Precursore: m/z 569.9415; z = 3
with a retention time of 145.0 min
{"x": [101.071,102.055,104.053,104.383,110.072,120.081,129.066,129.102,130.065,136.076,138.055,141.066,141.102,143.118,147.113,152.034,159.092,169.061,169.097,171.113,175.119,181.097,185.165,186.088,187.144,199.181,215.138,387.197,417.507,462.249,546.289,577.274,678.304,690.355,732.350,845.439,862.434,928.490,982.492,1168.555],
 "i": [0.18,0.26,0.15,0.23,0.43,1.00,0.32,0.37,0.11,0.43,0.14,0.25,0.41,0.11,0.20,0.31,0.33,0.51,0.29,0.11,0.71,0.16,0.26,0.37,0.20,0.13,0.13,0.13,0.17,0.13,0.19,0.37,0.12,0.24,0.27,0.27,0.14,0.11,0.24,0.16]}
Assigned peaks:
175.119: y1 +R
546.289: y4 +ELE
732.350: y6 +AD
845.439: y7 +L
982.492: y8 +H
1168.555: y10 +GE
186.088: b2 +GQ
169.061: b2-17
678.304: int PAWGEH
101.071: immonium Q
102.055: immonium E
110.072: immonium H
159.092: immonium W
Rank 1: GQPAWGEHLADELER 0.99
Modified residues: none
Calculated mass: 1706.8012 Da
Precursor mass error: +0.8 ppm
Bond coverage: 7 of 14
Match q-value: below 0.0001
Source protein: Aminotransferase, class III (L490_0620, A0ABR4RNH0)
Location: 191-205
Organism: Bordetella bronchiseptica
Measured neutral mass: 1706.803 Da
Residues whose order the peaks leave open: G1-Q2, P3-W5, G6-E7, A10-D11, E12-E14

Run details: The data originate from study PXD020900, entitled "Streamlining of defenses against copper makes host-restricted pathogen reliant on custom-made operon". The material is from Bordetella bronchiseptica. The study examines how Bordetella species cope with copper excess. Bacteria grown in Stainer-Scholte medium with or without 2 mM CuSO4 were analysed by shotgun proteomics of soluble and insoluble fractions to find copper-induced proteins. Recorded for this sample: material: cells; medium: Stainer-Scholte medium. The peptides result from digestion with trypsin. Recorded on Q Exactive.